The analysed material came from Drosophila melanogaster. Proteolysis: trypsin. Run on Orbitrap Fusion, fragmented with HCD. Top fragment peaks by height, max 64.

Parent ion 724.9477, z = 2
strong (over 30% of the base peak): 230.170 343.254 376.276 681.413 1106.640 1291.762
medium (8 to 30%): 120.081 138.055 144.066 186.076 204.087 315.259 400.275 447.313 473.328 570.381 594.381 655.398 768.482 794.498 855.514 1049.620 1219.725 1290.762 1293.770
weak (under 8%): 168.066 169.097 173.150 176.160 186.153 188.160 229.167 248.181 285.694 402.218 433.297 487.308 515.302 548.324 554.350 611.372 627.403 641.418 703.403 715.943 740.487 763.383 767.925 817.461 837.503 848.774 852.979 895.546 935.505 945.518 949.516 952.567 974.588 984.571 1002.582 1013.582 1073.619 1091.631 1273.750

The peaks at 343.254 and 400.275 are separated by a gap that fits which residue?
Gap: 57.021 | Match: glycine (G) | Residue mass: 57.021

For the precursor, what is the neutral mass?
A neutral mass of 1447.881 Da follows from (m/z − 1.00728) × 2.

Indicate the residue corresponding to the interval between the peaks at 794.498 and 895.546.
The difference is 101.048, which corresponds to threonine (T), residue mass 101.048.

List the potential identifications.
[+229.1629]-LGPGTISFAK[+229.1629] [0.99]

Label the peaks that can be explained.
376.276 is y1, 447.313 is y2, 594.381 is y3, 681.413 is y4, 794.498 is y5, 895.546 is y6, 952.567 is y7, 1049.620 is y8, 1106.640 is y9, 343.254 is b1, 400.275 is b2, 554.350 is b4, 655.398 is b5, 768.482 is b6, 855.514 is b7, 1002.582 is b8, 1073.619 is b9, 837.503 is b7-H2O, 984.571 is b8-H2O, 315.259 is a1, 627.403 is a5, 740.487 is a6, 974.588 is a8, 715.943 is p-H2O^2, 120.081 is Imm-F, 230.170 is intact tag

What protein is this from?
Uncharacterized protein, isoform B (Dmel\CG4467, Q0KI25), residues 1049 to 1058 (not unique: other genes encoding it, 3).